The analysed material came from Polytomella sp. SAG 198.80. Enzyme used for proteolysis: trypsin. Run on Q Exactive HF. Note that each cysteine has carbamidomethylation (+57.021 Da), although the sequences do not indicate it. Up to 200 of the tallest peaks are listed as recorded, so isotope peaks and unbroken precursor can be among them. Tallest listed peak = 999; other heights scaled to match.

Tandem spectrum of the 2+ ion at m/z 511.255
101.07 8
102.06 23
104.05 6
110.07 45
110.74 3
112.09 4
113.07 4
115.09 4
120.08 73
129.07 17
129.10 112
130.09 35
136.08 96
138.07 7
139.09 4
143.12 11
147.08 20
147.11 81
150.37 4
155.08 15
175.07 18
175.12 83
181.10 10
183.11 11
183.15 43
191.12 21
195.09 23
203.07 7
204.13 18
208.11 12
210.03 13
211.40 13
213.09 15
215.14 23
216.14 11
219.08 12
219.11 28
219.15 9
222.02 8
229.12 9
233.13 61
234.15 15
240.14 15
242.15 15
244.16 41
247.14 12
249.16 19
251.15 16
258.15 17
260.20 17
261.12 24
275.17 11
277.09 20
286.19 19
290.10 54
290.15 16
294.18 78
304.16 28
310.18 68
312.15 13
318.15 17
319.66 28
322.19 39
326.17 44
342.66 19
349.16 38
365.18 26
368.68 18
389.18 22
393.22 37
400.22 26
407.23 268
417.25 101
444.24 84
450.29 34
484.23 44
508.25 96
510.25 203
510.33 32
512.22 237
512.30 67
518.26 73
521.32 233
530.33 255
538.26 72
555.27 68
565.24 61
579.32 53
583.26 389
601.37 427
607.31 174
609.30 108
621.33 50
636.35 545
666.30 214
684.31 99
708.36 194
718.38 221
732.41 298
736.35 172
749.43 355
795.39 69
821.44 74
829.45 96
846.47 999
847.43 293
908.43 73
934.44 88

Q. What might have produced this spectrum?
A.
* SSDMALLER	0.99

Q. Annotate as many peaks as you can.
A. 175.12: y1; 304.16: y2; 417.25: y3; 530.33: y4; 601.37: y5; 732.41: y6; 847.43: y7; 175.07: b2; 290.10: b3; 400.22: y3-NH3; 147.08: a2; 102.06: imm. E; 104.05: imm. M; 112.09: imm. R-NH3

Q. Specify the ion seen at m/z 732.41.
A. The annotation at m/z 732.41 is y6, which stands for the last 6 residues (MALLER), charge 1+.

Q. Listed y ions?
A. y1, y2, y3, y4, y5, y6 and y7.

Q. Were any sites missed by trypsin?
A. Zero missed sites.